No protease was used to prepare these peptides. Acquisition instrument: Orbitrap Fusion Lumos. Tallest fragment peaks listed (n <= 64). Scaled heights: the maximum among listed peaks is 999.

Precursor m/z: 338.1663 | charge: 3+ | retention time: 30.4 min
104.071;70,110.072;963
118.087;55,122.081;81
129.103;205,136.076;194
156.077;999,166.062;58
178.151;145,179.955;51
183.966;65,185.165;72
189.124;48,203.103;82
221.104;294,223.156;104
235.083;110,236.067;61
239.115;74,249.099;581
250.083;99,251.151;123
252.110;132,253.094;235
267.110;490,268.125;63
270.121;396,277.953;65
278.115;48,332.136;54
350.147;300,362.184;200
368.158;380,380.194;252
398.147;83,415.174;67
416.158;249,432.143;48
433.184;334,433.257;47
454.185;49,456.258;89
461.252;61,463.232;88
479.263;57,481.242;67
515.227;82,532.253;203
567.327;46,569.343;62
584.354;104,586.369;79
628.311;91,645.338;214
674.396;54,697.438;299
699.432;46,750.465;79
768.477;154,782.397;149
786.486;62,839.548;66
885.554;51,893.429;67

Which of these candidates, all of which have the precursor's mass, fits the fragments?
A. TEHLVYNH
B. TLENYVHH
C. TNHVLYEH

Result: A, TEHLVYNH. b and y ions matched to peaks: 8 for A, 1 for B and 1 for C.

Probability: 99%
Assignments:
156.077,y1
270.121,y2
433.184,y3
532.253,y4
645.338,y5
782.397,y6
368.158,b3
481.242,b4
252.110,y2-18
253.094,y2-17
415.174,y3-18
416.158,y3-17
515.227,y4-17
628.311,y5-17
893.429,y7-18
350.147,b3-18
463.232,b4-18
203.103,a2
223.156,internal HL-28
239.115,internal EH-28
249.099,internal EH-18
251.151,internal HL
267.110,internal EH
278.115,internal YN
362.184,internal EHL-18
380.194,internal EHL
479.263,internal EHLV
110.072,H immonium
136.076,Y immonium